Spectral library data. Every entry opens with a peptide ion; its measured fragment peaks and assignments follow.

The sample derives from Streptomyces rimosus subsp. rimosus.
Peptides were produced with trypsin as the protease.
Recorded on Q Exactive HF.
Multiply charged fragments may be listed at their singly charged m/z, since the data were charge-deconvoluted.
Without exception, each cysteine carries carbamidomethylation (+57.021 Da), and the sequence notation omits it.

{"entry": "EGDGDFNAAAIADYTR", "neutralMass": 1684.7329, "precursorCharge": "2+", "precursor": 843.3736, "mz": [120.081,129.103,136.076,143.118,147.113,171.113,175.119,185.165,225.160,228.134,243.109,246.157,270.182,284.088,341.110,387.200,439.231,456.138,588.292,625.295,738.381,779.371,788.284,809.417,878.437,880.454,890.464,951.493,1030.483,1065.534,1073.531,1096.681,1155.588,1167.718,1212.606,1614.773,1727.812,1942.962,2209.097,2480.267], "intensity": [257,198,247,188,148,532,507,147,139,155,172,242,381,164,156,591,353,372,186,509,434,210,191,738,330,999,186,664,235,692,422,646,183,252,418,162,212,162,311,312], "ann": ["immonium F","","immonium Y","","","","y1","","","","","","","b3-H2O","b4-H2O","","y3","b5-H2O","","y5","y6","","b8-H2O","y7","","y8","","y9","","y10","","","","","y11","","","","",""]}
Probability correct: 0.99

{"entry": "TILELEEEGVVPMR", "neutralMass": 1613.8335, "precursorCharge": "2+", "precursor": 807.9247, "mz": [120.081,130.066,136.076,175.120,183.150,185.166,187.145,213.160,215.140,226.083,243.135,246.124,274.120,296.198,314.208,326.172,328.224,343.141,356.219,361.152,386.186,403.213,439.257,457.268,502.283,585.336,658.373,733.402,787.416,828.460,861.491,916.458,944.494,1045.502,1154.628,1158.587,1187.582,1229.695,1287.630,1400.718], "intensity": [174,126,89,263,73,103,699,99,676,85,315,97,188,114,77,97,152,290,96,93,130,768,101,189,299,107,410,213,293,161,87,460,101,621,999,567,109,496,399,482], "ann": ["","","","y1","","","a2","","b2","","int LE","","","int VVP","","","b3","","int ILE","","y3-NH3","y3","b4-H2O","b4","y4","","y6","","y7","","","y8","","y9","","y10","","","y11","y12"]}
Probability correct: 0.99

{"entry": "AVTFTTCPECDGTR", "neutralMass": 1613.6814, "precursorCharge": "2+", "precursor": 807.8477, "mz": [120.081,143.118,171.113,173.129,175.120,201.087,201.124,203.086,205.083,221.129,227.140,246.157,249.124,254.150,272.124,272.161,332.162,333.190,336.124,355.196,373.213,383.193,385.198,401.205,427.221,444.247,454.231,472.243,510.258,527.283,585.273,603.282,608.247,743.341,834.343,994.374,1095.422,1196.472,1343.541,1444.588], "intensity": [74,192,220,81,157,234,210,159,119,187,71,75,152,290,445,438,86,287,74,67,84,263,67,260,96,108,500,400,139,94,176,122,83,98,999,489,558,525,192,152], "ann": ["immonium F","a2","b2","int VT-CO","y1","","int VT","","","int TF-CO","","","int TF","b3-H2O","","b3","","y3","","","","","","","","","","","","","","","y5","","y7","y8","y9","y10","y11","y12"]}
Probability correct: 0.99

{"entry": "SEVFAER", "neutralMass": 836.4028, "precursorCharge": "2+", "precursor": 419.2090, "mz": [60.045,70.066,71.087,72.082,74.061,84.045,84.082,85.102,86.097,102.056,110.072,112.088,120.081,126.055,129.103,136.076,149.024,154.050,158.093,171.077,173.129,175.120,189.088,201.124,217.083,221.104,229.132,235.145,246.157,249.099,263.140,267.110,375.200,462.232,472.325,522.269,571.393,575.317,621.338,738.379], "intensity": [112,180,145,999,74,59,132,86,586,80,412,64,117,66,134,646,112,110,85,106,129,667,438,109,440,79,56,442,198,133,128,75,145,219,118,403,150,485,372,140], "ann": ["a1","","","immonium V","","immonium E-H2O","","","","immonium E","","immonium R-NH3","immonium F","","","","","","y1-NH3","","","y1","a2","","b2","","","","","","","","y3","","","y4","","","y5",""]}
Probability correct: 0.95

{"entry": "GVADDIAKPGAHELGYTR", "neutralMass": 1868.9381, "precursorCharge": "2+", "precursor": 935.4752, "mz": [129.103,157.098,175.119,191.087,200.140,228.134,302.099,343.160,415.181,440.177,458.187,472.204,496.249,501.305,526.252,529.224,543.268,571.276,609.335,614.311,642.310,689.304,727.483,820.437,875.439,918.439,926.467,926.979,927.459,1003.496,1082.534,1100.551,1177.465,1228.644,1248.520,1299.685,1412.769,1527.801,1713.855,1869.936], "intensity": [85,32,49,31,26,25,71,20,19,23,74,18,22,45,17,26,45,56,34,23,34,28,20,32,43,22,17,22,17,47,48,999,18,150,26,187,58,36,41,814], "ann": ["a2","b2","y1","","a3","b3","int ADD","b4","int ADDI","b5-H2O","b5","","y4","","","","","b6","y5","a7","b7","","","","y7","","prec-H2O(2+)","","","y9","y10-H2O","y10","","y11","","y12","y13","y14","y16","prec"]}
Probability correct: 0.99